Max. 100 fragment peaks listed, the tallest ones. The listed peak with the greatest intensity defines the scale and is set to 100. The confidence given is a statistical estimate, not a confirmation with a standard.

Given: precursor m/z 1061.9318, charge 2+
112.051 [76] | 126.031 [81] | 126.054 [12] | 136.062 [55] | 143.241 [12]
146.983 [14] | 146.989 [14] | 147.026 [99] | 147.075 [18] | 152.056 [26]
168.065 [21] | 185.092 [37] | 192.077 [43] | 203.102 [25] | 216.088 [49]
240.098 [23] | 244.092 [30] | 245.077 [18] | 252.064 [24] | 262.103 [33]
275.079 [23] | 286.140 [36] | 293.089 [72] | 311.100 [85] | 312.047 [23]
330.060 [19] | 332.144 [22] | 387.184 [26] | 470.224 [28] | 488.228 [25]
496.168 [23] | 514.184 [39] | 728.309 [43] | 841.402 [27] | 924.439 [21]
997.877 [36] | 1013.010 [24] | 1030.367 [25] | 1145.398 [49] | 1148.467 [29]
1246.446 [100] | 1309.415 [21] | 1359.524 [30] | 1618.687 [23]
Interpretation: TTTTTEEITDTKT(+79.97)DDQQD
Certainty: uncertain
Runners-up: TTTTTEEITDT(+79.97)KTDDQQD (outside chance)
Same sequence; the site is what is uncertain.
Neutral mass: 2121.849 Da
Ions assigned for the leading candidate: 262.103 = y2; 1030.367 = y8; 1145.398 = y9; 1246.446 = y10; 1359.524 = y11; 203.102 = b2; 244.092 = y2-18; 245.077 = y2-17; 1148.467 = y10-98; 185.092 = b2-18; 286.140 = b3-18; 387.184 = b4-18; 332.144 = internal TTE

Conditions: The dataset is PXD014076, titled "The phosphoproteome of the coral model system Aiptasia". Origin (species): Exaiptasia diaphana. Experimental condition: material: whole anemones; extract: TiO2 phosphopeptide enrichment after high pH fractionation. Proteolysis was carried out with trypsin. Note that fragments of known charge are reported as if singly charged.